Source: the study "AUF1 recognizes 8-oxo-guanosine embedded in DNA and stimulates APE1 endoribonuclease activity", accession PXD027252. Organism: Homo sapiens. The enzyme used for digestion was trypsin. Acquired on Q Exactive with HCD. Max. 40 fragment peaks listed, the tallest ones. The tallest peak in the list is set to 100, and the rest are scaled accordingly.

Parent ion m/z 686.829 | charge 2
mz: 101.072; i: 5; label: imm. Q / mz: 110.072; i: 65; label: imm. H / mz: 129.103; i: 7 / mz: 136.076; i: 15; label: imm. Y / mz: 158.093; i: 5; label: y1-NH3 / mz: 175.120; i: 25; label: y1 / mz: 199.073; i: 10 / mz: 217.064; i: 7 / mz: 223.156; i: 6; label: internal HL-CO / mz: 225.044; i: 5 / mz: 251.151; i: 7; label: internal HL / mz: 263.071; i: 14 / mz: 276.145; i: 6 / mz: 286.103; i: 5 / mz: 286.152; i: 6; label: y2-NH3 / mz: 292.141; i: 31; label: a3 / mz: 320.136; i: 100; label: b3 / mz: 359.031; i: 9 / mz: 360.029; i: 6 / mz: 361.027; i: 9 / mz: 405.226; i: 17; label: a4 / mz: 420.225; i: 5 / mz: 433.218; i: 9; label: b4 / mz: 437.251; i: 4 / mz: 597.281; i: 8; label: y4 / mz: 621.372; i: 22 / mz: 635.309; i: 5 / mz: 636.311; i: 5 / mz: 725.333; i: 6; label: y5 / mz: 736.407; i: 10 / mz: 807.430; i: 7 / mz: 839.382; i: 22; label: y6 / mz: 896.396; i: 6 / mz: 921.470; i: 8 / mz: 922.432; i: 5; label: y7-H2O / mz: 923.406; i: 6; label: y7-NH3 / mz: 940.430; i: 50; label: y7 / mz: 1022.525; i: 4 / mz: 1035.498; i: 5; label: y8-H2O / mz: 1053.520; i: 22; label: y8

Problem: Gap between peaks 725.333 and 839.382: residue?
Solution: Observed difference: 114.049. Matching residue: asparagine (N). Residue mass: 114.043.

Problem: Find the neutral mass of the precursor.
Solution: Evaluating 2 × (m/z − 1.00728) gives 1371.643 Da.

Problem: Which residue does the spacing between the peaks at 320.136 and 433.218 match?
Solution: Gap of 113.082 observed, consistent with residue mass 113.084 for leucine or isoleucine (L/I).

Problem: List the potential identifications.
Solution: (pyro)-QAHLTNQYMQR
Est. probability: 0.99

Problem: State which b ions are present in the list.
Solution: b3 and b4.

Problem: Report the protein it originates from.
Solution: Polyadenylate-binding protein 1 (PABPC1, P11940), residues 375 to 385.

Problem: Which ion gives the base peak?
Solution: m/z 320.136 corresponds to b3, i.e. the first 3 residues (QAH), charge 1+.

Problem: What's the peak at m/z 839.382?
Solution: Peak at m/z 839.382, assigned y6: the last 6 residues (NQYMQR), charge 1+.